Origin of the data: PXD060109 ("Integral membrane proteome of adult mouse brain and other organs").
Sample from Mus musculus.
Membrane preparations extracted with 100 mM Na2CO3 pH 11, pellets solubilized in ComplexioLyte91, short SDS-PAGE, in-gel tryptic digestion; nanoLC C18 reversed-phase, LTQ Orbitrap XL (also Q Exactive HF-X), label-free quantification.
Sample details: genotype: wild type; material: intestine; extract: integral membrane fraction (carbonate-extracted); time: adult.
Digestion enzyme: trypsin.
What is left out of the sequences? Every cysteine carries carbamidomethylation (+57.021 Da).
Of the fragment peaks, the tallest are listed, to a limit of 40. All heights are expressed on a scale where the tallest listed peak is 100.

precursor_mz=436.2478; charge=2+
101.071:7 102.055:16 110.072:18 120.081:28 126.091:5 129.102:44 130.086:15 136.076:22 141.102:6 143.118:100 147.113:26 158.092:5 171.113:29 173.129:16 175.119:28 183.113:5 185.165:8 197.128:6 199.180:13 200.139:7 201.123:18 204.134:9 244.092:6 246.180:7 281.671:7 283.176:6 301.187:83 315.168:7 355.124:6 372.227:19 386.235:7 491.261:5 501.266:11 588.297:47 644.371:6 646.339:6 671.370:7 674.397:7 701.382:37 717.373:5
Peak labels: 147.113: y1; 204.134: y2; 301.187: y3; 372.227: y4; 501.266: y5; 588.297: y6; 701.382: y7; 171.113: b2; 129.102: y1-18; 130.086: y1-17; 283.176: y3-18; 143.118: a2; 173.129: internal LS-28; 183.113: internal LS-18; 201.123: internal LS; 102.055: imm(E)
Possible identities:
* GILSEAPGK | very strong, 99%
Modifications: none
Molecular formula: C38H66N10O13
Theoretical neutral mass: 870.4811 Da
Bond coverage: 7 of 8
Stretches of unproven order: G1-I2